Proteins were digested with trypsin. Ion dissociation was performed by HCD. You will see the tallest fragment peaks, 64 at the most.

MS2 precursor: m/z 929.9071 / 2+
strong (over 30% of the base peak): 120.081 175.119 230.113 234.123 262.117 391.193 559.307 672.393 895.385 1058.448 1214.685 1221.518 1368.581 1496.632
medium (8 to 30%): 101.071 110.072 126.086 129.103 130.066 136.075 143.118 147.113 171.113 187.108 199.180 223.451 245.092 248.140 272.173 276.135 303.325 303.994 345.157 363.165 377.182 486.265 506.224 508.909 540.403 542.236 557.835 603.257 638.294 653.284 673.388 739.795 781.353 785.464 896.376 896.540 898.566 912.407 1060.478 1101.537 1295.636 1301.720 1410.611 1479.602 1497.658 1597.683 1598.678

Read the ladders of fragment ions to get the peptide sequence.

Precursor at m/z 929.9071 and 2+, hence neutral mass 1857.800 Da.

y ladder, read from the C-terminal end, beginning with water plus a proton (19.018):
y1 175.119: +156.101 = R
y3 391.193: +216.074 = a gap, perhaps D + T, or E + S
y4 506.224: +115.031 = D
y5 653.284: +147.060 = F
y6 781.353: +128.069 = Q
y7 895.385: +114.032 = N
y8 1058.448: +163.063 = Y
y9 1221.518: +163.070 = Y
y10 1368.581: +147.063 = F
y11 1496.632: +128.051 = Q
y12 1597.683: +101.051 = T
Beyond the last y ion, up to the whole peptide (MH+): 261.12 = a gap, perhaps F + N

With a proton (1.007) as the starting point, the b ladder from the N-terminus reads:
b2 262.117: +261.110 = a gap, perhaps F + N
b3 363.165: +101.048 = T
b5 638.294: +275.129 = a gap, perhaps F + Q, or K + M(+15.99)

These steps get as far as (261.110 Da)TQFYYNQFD(216.074 Da)R, leaving the gaps open.

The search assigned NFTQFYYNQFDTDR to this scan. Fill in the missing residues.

The gap of 261.110 is NF, calculated 261.111.
The gap of 216.074 is TD, calculated 216.075.
Whole peptide: calculated 1857.796 Da, measured 1857.800.

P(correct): 99%
Peak identities: 175.119 -> y1 +R, 391.193 -> y3 +TD, 506.224 -> y4 +D, 653.284 -> y5 +F, 781.353 -> y6 +Q, 895.385 -> y7 +N, 1058.448 -> y8 +Y, 1221.518 -> y9 +Y, 1368.581 -> y10 +F, 1496.632 -> y11 +Q, 1597.683 -> y12 +T, 262.117 -> b2 +NF, 363.165 -> b3 +T, 638.294 -> b5 +QF, 1479.602 -> y11-NH3, 245.092 -> b2-NH3, 345.157 -> b3-H2O, 234.123 -> a2, 230.113 -> int. TQ, 248.140 -> int. QF-CO, 276.135 -> int. QF, 377.182 -> int. FTQ, 101.071 -> imm(Q), 120.081 -> imm(F), 136.075 -> imm(Y), 1598.678 -> y12 isotope